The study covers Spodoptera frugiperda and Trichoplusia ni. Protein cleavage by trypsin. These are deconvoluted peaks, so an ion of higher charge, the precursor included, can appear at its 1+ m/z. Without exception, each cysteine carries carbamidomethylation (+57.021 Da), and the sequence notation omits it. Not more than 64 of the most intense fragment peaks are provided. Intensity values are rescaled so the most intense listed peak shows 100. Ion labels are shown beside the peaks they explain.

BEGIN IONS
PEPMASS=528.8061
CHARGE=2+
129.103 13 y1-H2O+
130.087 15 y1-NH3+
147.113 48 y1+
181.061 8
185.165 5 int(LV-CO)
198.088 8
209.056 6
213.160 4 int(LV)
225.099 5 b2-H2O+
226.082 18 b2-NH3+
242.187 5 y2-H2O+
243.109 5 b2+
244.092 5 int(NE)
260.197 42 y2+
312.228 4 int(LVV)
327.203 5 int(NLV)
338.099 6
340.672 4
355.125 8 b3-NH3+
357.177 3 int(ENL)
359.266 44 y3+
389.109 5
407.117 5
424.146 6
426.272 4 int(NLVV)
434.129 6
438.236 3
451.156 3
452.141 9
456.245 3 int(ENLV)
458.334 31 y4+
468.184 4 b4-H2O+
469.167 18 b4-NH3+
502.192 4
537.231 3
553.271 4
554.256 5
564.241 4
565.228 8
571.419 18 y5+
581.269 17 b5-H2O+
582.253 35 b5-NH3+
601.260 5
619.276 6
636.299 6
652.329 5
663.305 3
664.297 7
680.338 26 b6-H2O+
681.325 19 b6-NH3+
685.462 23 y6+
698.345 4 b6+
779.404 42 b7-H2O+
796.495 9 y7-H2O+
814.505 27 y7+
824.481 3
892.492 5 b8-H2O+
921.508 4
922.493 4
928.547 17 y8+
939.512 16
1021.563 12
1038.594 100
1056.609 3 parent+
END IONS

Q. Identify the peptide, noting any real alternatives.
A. QNENLVVIK (0.99)